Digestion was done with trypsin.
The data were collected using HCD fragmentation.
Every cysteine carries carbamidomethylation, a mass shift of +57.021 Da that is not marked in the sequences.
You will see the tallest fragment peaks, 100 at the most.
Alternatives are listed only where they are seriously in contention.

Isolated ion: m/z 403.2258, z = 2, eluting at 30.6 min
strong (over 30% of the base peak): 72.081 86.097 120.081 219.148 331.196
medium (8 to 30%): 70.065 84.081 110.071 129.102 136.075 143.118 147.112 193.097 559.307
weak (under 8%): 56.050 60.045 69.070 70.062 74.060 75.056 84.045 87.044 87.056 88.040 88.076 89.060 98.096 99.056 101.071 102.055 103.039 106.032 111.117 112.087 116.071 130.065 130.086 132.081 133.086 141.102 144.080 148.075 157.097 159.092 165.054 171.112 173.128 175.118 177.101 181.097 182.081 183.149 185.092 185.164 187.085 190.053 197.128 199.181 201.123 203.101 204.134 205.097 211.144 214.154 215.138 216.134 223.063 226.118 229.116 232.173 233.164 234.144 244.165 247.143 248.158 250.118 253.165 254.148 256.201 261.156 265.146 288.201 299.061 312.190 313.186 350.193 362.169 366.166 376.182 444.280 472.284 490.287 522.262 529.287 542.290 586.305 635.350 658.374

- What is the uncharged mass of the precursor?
  It comes to 804.437 Da, via (m/z − 1.00728) × 2.

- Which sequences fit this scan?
  FVDIPSK
Posterior probability: 99%

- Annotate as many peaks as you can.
  immonium S 60.045 | immonium P 70.065 | immonium V 72.081 | immonium K-17 84.081 | immonium L/I 86.097 | immonium D 88.040 | immonium F 120.081 | y(1)-18 129.102 | y(1)-17 130.086 | y(1) 147.112 | internal-PS-28 157.097 | internal-IP-28 183.149 | internal-PS 185.092 | internal-DI-28 201.123 | internal-IP 211.144 | y(2)-18 216.134 | a(2) 219.148 | internal-DI 229.116 | y(2) 234.144 | b(2) 247.143 | y(3)-18 313.186 | y(3) 331.196 | b(3) 362.169 | y(4) 444.280 | y(5) 559.307 | y(6) 658.374

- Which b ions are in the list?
  b2 and b3.